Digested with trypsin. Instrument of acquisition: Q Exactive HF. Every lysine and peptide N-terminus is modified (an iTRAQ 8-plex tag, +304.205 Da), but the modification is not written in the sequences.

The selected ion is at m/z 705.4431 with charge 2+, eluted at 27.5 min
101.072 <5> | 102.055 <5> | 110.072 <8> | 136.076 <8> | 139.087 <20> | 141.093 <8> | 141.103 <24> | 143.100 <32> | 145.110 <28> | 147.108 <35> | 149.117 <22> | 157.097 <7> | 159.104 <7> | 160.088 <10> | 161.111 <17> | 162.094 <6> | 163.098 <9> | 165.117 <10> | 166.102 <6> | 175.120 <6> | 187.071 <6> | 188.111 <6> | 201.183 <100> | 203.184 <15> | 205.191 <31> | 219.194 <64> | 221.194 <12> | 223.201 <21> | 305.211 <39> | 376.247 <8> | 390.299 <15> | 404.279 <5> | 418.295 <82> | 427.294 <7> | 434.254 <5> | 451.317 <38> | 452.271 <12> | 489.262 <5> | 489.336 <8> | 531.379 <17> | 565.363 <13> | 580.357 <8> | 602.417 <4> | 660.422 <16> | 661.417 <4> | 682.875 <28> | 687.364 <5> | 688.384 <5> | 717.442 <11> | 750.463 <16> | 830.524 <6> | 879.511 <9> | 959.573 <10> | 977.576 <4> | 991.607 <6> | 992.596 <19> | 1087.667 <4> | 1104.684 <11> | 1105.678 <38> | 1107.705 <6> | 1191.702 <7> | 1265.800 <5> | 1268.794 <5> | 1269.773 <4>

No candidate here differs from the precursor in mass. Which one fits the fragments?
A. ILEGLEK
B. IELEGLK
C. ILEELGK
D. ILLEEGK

ILEGLEK, option A.

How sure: 0.90
Not ruled out: LLEGLEK (prob. 0.05)
Fragment ions (best match): 102.055 imm. E | 305.211 intact tag | 390.299 a1 | 418.295 b1 | 451.317 y1 | 531.379 b2 | 580.357 y2 | 660.422 b3 | 717.442 b4 | 750.463 y4 | 830.524 b5 | 879.511 y5 | 959.573 b6 | 992.596 y6